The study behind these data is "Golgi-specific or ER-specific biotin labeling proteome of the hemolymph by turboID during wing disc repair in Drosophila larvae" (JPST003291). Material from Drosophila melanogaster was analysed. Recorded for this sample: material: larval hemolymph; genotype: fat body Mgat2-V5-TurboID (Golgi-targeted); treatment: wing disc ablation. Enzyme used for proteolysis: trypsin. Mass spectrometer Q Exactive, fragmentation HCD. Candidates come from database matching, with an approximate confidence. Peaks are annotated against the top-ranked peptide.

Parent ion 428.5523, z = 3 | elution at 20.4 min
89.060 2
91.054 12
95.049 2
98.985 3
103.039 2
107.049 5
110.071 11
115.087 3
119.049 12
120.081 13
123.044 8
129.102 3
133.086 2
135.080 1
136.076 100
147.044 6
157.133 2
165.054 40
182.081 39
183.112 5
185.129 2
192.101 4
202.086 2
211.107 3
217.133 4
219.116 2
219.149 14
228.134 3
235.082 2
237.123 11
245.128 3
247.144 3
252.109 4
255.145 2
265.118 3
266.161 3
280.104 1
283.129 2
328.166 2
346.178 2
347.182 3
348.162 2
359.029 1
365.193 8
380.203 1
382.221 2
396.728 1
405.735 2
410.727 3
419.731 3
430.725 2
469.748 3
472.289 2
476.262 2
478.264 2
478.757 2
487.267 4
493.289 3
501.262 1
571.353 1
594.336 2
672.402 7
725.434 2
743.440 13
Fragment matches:
182.081 y1 +Y
283.129 y2 +T
228.134 b2 +LN
365.193 b3 +H
493.289 b4 +K
247.144 b4 2+
419.731 b7 2+ +PFT
501.262 b8 2+ +Y
265.118 y2-H2O
211.107 b2-NH3
347.182 b3-H2O
476.262 b4-NH3
410.727 b7-H2O 2+
217.133 int. PF-CO
245.128 int. PF
252.109 int. NH
266.161 int. HK
328.166 int. PFT-H2O
346.178 int. PFT
380.203 int. NHK
110.071 immonium H
120.081 immonium F
136.076 immonium Y
First choice: LNHKPFTYTY
Certainty: 99%
Elemental formula: C62H86N14O16 | Calculated mass: 1282.6346 Da | Cleavages seen: 6 of 9 | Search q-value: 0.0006 | Source protein: Larval serum protein 1 beta chain (Lsp1beta, P11996) | Protein positions: 565-574 | Organism: Drosophila melanogaster | Neutral mass: 1282.635 Da | Termini: one end was not made by the enzyme